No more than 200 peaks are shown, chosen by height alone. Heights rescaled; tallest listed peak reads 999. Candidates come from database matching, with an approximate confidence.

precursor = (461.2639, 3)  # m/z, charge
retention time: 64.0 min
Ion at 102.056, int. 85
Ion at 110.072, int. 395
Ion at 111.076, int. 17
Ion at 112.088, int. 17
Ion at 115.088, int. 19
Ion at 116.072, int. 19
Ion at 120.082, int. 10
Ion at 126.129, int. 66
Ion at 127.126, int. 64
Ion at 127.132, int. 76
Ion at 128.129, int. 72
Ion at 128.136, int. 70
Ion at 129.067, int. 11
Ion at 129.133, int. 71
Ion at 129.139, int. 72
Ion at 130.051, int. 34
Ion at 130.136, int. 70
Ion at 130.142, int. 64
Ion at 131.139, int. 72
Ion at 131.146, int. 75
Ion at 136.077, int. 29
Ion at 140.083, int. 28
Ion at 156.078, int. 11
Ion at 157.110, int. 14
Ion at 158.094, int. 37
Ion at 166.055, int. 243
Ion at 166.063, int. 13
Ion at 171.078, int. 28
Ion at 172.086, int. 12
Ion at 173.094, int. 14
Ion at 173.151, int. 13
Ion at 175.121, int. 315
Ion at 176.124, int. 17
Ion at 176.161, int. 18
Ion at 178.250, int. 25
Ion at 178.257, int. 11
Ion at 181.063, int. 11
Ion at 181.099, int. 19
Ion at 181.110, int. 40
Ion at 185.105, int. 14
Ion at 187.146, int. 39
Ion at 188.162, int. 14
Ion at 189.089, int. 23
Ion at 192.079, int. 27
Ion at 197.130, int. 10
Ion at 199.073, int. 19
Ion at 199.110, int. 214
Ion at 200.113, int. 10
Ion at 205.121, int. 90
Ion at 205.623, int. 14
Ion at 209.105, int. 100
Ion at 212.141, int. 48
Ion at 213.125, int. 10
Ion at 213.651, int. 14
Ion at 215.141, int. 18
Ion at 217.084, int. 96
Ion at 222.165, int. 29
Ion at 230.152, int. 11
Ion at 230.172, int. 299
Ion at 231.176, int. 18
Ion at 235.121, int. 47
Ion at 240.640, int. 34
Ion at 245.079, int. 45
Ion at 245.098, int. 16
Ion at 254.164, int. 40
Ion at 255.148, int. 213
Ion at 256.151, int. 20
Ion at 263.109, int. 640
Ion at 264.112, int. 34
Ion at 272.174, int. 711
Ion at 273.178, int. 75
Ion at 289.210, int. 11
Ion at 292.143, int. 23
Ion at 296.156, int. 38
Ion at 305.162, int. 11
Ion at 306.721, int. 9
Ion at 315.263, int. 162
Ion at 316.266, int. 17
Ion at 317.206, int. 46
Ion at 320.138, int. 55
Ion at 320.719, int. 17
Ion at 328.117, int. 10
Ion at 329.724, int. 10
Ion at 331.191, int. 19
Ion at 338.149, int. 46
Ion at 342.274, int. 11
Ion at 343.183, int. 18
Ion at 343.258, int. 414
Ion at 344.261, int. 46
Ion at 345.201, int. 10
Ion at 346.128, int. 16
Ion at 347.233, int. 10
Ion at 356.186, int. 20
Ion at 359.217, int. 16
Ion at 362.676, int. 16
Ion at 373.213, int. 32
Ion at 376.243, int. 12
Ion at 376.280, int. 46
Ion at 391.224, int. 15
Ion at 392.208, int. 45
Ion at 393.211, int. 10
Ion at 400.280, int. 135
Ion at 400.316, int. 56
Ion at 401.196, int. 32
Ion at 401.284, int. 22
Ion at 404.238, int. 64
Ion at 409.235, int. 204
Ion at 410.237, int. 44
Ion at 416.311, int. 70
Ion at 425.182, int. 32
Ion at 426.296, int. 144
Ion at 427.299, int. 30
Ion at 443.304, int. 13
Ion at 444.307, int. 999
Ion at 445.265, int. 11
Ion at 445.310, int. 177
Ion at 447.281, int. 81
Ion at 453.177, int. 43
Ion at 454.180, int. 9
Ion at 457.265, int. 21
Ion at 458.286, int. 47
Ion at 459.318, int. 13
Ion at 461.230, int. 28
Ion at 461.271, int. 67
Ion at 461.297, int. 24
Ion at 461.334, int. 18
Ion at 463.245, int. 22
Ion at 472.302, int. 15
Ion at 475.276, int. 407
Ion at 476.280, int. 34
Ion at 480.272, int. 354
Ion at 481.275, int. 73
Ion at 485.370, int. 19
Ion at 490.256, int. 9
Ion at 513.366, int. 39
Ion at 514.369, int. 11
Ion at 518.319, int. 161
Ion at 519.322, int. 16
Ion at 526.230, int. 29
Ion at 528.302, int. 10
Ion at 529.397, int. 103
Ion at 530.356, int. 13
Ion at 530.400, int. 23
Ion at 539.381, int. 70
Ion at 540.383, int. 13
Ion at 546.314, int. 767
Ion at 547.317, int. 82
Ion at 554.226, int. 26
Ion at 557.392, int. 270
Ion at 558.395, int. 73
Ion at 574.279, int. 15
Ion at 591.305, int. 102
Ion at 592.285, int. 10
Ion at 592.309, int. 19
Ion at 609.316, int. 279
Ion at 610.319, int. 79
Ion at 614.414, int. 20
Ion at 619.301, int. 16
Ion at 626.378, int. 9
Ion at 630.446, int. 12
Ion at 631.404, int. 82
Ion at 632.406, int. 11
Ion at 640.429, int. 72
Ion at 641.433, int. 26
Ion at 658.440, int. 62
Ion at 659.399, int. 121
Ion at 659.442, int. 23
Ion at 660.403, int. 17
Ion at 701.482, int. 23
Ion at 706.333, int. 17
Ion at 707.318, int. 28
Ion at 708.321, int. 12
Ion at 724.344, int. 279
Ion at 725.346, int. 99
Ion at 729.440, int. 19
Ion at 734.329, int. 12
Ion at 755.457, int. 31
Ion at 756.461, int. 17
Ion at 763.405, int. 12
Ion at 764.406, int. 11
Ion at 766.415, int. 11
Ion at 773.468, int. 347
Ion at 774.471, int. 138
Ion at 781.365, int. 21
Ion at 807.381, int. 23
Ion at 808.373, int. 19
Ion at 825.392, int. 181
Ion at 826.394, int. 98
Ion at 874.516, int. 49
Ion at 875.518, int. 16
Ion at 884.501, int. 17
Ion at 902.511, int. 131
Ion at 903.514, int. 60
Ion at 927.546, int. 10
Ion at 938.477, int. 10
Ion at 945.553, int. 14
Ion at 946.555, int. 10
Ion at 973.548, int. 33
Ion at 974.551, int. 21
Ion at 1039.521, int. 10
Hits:
1. (tmt)-ITITDEAHPR: 0.99
Modifications: a TMT 6/10/11-plex tag on the N-terminus
Elemental formula: C57[13C]4H101N16[15N]O19
Mass error: +9.7 ppm
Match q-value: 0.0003
From protein: UvrABC system protein C (uvrC, Q24WC0)
Organism: Desulfitobacterium hafniense
Annotation: 102.056 is immonium E | 110.072 is immonium H | 111.076 is immonium H iso1 | 112.088 is immonium R-NH3 | 126.129 is tag reporter | 127.126 is tag reporter | 127.132 is tag reporter | 128.129 is tag reporter | 128.136 is tag reporter | 129.133 is tag reporter | 129.139 is tag reporter | 130.136 is tag reporter | 130.142 is tag reporter | 131.139 is tag reporter | 131.146 is tag reporter | 157.110 is y1-H2O | 158.094 is y1-NH3 | 175.121 is y1 | 176.124 is y1 iso1 | 181.110 is int(AH-CO) | 187.146 is int(TI-CO) | 189.089 is int(TD-CO) | 197.130 is int(TI-H2O) | 199.073 is int(TD-H2O) | 205.121 is y3(2+) | 205.623 is y3(2+) iso1 | 209.105 is int(AH) | 215.141 is int(TI) | 217.084 is int(TD) | 230.172 is cleaved tag | 231.176 is cleaved tag iso1 | 235.121 is int(HP) | 240.640 is y4(2+) | 245.079 is int(DE) | 254.164 is y2-H2O | 255.148 is y2-NH3 | 256.151 is y2-NH3 iso1 | 272.174 is y2 | 273.178 is y2 iso1 | 296.156 is y5-H2O(2+) | 305.162 is y5(2+) | 315.263 is a1 | 316.266 is a1 iso1 | 320.138 is int(EAH-H2O) | 328.117 is int(TDE-H2O) | 338.149 is int(EAH) | 343.258 is b1 | 344.261 is b1 iso1 | 346.128 is int(TDE) | 362.676 is y6(2+) | 391.224 is y3-H2O | 392.208 is y3-NH3 | 393.211 is y3-NH3 iso1 | 409.235 is y3 | 410.237 is y3 iso1 | 416.311 is a2 | 426.296 is b2-H2O | 427.299 is b2-H2O iso1 | 444.307 is b2 | 445.310 is b2 iso1 | 453.177 is int(DEAH) | 454.180 is int(DEAH) iso1 | 463.245 is y4-NH3 | 480.272 is y4 | 481.275 is y4 iso1 | 529.397 is a3 | 530.400 is a3 iso1 | 539.381 is b3-H2O | 540.383 is b3-H2O iso1 | 557.392 is b3 | 558.395 is b3 iso1 | 591.305 is y5-H2O | 592.285 is y5-NH3 | 592.309 is y5-H2O iso1 | 609.316 is y5 | 610.319 is y5 iso1 | 630.446 is a4 | 640.429 is b4-H2O | 641.433 is b4-H2O iso1 | 658.440 is b4 | 659.442 is b4 iso1 | 706.333 is y6-H2O | 707.318 is y6-NH3 | 708.321 is y6-NH3 iso1 | 724.344 is y6 | 725.346 is y6 iso1 | 755.457 is b5-H2O | 756.461 is b5-H2O iso1 | 773.468 is b5 | 774.471 is b5 iso1 | 807.381 is y7-H2O | 808.373 is y7-NH3 | 825.392 is y7 | 826.394 is y7 iso1 | 874.516 is a6 | 875.518 is a6 iso1 | 884.501 is b6-H2O | 902.511 is b6 | 903.514 is b6 iso1 | 938.477 is y8 | 945.553 is a7 | 946.555 is a7 iso1 | 973.548 is b7 | 974.551 is b7 iso1 | 1039.521 is y9

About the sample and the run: The sample was prepared from Desulfitobacterium hafniense DCB-2. Sample details: strain: DCB-2; material: cells; extract: OFF-Gel peptide fraction; fraction: 05. Peptides were produced with trypsin as the protease. Spectra from Orbitrap Fusion Lumos, fragmentation method HCD.